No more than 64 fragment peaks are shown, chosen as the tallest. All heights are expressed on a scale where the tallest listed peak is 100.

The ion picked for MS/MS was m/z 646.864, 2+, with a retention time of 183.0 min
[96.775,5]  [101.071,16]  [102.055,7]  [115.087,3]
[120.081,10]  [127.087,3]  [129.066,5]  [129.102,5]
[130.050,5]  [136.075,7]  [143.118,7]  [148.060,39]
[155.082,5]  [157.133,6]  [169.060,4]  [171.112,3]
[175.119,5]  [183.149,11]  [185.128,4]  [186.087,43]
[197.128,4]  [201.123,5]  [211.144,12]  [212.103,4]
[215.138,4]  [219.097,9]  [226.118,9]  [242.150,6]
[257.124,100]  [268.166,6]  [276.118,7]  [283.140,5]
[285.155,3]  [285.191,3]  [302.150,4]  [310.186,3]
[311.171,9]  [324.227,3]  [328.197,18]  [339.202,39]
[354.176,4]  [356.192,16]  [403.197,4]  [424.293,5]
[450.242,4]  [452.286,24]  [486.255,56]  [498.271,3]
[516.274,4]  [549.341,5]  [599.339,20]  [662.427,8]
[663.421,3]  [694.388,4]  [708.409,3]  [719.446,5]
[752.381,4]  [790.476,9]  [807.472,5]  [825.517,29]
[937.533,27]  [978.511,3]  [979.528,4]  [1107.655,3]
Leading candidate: ANAVPIQLPIGAE
Confidence: likely, 75%
Other candidates: ANAVPIQIPIGAE (unlikely, 25%)
Leucine and isoleucine cannot be told apart here.
Labelled peaks (top candidate):
m/z 101.071: imm Q
m/z 102.055: imm E
m/z 129.066: int. GA
m/z 130.050: y1-H2O+
m/z 143.118: int. AV-CO
m/z 148.060: y1+
m/z 169.060: b2-NH3+
m/z 171.112: int. AV
m/z 183.149: int. PI-CO
m/z 186.087: b2+
m/z 197.128: int. VP
m/z 211.144: int. PI
m/z 219.097: y2+
m/z 242.150: int. IQ
m/z 257.124: b3+
m/z 268.166: int. AVP
m/z 276.118: y3+
m/z 285.155: int. NAV
m/z 324.227: int. LPI
m/z 328.197: a4+
m/z 339.202: int. PIQ
m/z 356.192: b4+
m/z 452.286: int. PIQL
m/z 486.255: y5+
m/z 549.341: int. PIQLP
m/z 599.339: y6+
m/z 662.427: int. PIQLPI
m/z 694.388: b7+
m/z 807.472: b8+
m/z 937.533: y9+

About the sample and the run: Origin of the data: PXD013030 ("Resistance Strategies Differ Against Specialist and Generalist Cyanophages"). Cleaved with trypsin. Recorded with HCD fragmentation (instrument: Q Exactive).